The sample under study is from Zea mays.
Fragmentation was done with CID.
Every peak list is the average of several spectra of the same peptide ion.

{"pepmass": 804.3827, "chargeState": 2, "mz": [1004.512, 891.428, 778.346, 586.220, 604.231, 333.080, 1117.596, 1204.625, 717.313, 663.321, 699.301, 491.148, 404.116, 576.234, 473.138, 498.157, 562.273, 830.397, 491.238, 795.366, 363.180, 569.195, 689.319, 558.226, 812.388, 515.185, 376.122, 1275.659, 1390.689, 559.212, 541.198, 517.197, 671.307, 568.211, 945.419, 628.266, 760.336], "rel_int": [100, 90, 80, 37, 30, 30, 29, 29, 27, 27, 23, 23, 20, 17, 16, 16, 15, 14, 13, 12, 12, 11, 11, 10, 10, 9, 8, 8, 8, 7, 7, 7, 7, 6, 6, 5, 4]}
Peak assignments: 363.180 -> y3 +SEK | 491.238 -> y4 +Q | 562.273 -> y5 +A | 663.321 -> y6 +T | 778.346 -> y7 +D | 891.428 -> y8 +L | 1004.512 -> y9 +L | 1117.596 -> y10 +I | 1204.625 -> y11 +S | 1275.659 -> y12 +A | 1390.689 -> y13 +D | 333.080 -> b3 +GC(cam)D | 404.116 -> b4 +A | 491.148 -> b5 +S | 604.231 -> b6 +I | 717.313 -> b7 +L | 830.397 -> b8 +L | 945.419 -> b9 +D | 760.336 -> y7-H2O | 473.138 -> b5-H2O | 586.220 -> b6-H2O | 699.301 -> b7-H2O | 812.388 -> b8-H2O | 376.122 -> a4 | 576.234 -> a6 | 689.319 -> a7 | 795.366 -> p-H2O(2+)
Likeliest peptide: GC(cam)DASILLDTAQSEK (near certain, 99%)
Calculated mass: 1606.7509 Da
Backbone bonds with an ion: 11 of 14
Residues the ladder does not order: G1-C2, S13-K15